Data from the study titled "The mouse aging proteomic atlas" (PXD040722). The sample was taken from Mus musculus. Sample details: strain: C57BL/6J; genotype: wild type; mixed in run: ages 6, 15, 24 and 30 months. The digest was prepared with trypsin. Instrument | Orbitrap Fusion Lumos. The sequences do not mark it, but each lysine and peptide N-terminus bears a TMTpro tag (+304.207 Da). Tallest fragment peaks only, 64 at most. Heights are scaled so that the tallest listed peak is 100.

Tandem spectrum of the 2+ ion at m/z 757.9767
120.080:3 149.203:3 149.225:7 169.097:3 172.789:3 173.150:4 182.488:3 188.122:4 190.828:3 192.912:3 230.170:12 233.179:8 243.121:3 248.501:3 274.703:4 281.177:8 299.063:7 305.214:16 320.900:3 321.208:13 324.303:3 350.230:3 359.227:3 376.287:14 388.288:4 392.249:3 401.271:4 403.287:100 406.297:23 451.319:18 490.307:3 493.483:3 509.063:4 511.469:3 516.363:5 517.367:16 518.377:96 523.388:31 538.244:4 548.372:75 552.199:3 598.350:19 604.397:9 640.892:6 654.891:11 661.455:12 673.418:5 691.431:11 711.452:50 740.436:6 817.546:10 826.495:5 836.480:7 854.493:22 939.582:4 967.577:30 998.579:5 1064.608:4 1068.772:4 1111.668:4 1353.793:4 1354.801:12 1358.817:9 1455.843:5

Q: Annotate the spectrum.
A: 451.319 is y1; 548.372 is y2; 661.455 is y3; 998.579 is y6; 1111.668 is y7; 517.367 is b2; 604.397 is b3; 691.431 is b4; 854.493 is b5; 967.577 is b6; 673.418 is b4-H2O; 836.480 is b5-H2O; 376.287 is a1; 826.495 is a5; 939.582 is a6; 305.214 is intact tag

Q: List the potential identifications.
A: VISSYLPK (0.99)

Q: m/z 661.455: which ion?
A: Identity of m/z 661.455: y3 - the last 3 residues (LPK), charge 1+.

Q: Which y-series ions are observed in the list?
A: y1, y2, y3, y6 and y7.

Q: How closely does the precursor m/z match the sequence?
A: m/z calculated: 757.9755. Resulting error: +1.5 ppm.

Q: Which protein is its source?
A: Sodium- and chloride-dependent transporter XTRP3A (Slc6a20a, Q8VDB9), residues 423 to 430.